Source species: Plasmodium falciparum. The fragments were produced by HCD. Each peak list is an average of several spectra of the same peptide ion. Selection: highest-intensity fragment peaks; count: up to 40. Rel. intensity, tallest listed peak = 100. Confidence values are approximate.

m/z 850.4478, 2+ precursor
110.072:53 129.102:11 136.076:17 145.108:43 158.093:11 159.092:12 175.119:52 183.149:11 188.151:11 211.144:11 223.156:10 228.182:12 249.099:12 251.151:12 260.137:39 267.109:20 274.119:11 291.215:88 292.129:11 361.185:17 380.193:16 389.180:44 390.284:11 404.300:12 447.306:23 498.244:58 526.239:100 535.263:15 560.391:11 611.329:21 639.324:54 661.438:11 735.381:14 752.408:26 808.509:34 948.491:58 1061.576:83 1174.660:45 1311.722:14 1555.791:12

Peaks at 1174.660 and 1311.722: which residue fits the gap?
The gap equals 137.062 and corresponds to histidine (H), which has a residue mass of 137.059.

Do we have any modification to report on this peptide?
Yes, the peptide has an iTRAQ 4-plex tag on the N-terminus.

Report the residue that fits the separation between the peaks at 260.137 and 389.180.
The residue matching the gap of 129.043 is glutamate (E), residue mass 129.043.

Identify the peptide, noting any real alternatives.
(itraq4)-DEHLLVNSISWSR (confident)

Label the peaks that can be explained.
110.072 [imm(H)], 145.108 [cleaved tag], 158.093 [y1-NH3], 159.092 [imm(W)], 175.119 [y1], 223.156 [int. HL-CO], 249.099 [int. EH-H2O], 251.151 [int. HL], 260.137 [b1], 267.109 [int. EH], 274.119 [int. SW], 361.185 [a2], 380.193 [int. EHL], 389.180 [b2], 498.244 [a3], 526.239 [b3], 535.263 [y4], 611.329 [a4], 639.324 [b4], 735.381 [y6], 752.408 [b5], 948.491 [y8], 1061.576 [y9], 1174.660 [y10], 1311.722 [y11]

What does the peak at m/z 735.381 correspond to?
m/z 735.381 = y6; the last 6 residues (SISWSR), charge 1+.

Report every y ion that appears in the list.
y1, y4, y6, y8, y9, y10 and y11.

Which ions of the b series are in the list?
b1, b2, b3, b4 and b5.